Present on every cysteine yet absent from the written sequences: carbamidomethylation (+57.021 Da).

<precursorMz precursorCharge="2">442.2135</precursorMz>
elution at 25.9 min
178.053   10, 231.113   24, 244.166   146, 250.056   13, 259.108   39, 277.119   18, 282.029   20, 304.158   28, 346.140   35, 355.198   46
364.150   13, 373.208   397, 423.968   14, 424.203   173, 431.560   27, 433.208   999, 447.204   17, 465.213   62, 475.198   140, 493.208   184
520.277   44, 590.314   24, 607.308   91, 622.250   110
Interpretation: EFSFEPK (98%)
Modifications: none
Calculated monoisotopic mass: 882.4123 Da
Intensity explained: 80%
Bonds covered: 4 of 6
Protein: Serine--tRNA ligase (serS, P61083)
Residues: 132-138
Stretches of unproven order: E1-F2, P6-K7
Labelled peaks: y2+ at 244.166, b2-H2O+ at 259.108, b2+ at 277.119, y5++ at 304.158, b3-H2O+ at 346.140, y3-H2O+ at 355.198, b3+ at 364.150, y3+ at 373.208, prec-H2O++ at 433.208, b4-H2O+ at 493.208, y4+ at 520.277, y5+ at 607.308, b5-H2O+ at 622.250

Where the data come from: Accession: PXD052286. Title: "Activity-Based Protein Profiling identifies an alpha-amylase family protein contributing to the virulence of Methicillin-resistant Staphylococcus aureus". The sample analysed here came from Staphylococcus aureus. Conditions of this sample: strain: USA300 JE2; material: cells; medium: tryptic soy agar with 100 mM MgCl2; time: 24 h growth; extract: streptavidin enrichment of probe-labelled proteins. Peptides were produced with trypsin as the protease. The mass spectrometer used was LTQ Orbitrap, with CID as the fragmentation method.